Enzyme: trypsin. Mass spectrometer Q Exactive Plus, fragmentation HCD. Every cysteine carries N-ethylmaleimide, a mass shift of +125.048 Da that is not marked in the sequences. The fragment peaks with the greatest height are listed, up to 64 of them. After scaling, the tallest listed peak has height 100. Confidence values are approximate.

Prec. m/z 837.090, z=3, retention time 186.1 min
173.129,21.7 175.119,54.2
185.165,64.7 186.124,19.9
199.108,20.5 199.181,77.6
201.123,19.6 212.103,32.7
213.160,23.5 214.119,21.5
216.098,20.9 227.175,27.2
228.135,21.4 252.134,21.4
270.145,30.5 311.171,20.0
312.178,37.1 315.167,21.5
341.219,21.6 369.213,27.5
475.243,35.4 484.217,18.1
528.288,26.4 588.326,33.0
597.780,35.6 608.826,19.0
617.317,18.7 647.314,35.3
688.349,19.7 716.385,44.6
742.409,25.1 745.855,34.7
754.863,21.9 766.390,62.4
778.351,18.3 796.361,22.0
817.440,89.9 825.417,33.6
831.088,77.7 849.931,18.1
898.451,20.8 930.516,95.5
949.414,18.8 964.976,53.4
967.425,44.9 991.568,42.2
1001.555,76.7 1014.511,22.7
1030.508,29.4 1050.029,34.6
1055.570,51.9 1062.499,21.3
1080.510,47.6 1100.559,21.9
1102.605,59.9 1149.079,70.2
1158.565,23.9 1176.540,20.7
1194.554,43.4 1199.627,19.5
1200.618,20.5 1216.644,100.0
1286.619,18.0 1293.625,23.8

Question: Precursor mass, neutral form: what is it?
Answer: Neutral mass = 3 × (m/z − 1.00728) = 2508.248 Da.

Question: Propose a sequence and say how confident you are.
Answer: EGPHFEVNGLNVNTALTQLYHR
ID confidence: 99%

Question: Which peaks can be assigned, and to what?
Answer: 1216.644 is y10; 930.516 is y7; 817.440 is y6; 831.088 is precursor-H2O^3+; 1001.555 is y8; 1102.605 is y9; 175.119 is y1; 1080.510 is b10; 967.425 is b9; 716.385 is y5; 1194.554 is b11; 312.178 is y2; 597.780 is b11^2+; 475.243 is y3; 647.314 is b12^2+; 745.855 is b14-H2O^2+; 588.326 is y4; 1293.625 is b12; 796.361 is b7; 754.863 is b14^2+; 214.119 is internal VN; 315.167 is internal VNT; 228.135 is internal LN; 1062.499 is b10-H2O; 216.098 is internal NT; 1176.540 is b11-H2O; 186.124 is internal VN-CO; 1199.627 is y10-NH3; 608.826 is y10^2+; 949.414 is b9-H2O; 778.351 is b7-H2O; 484.217 is b9^2+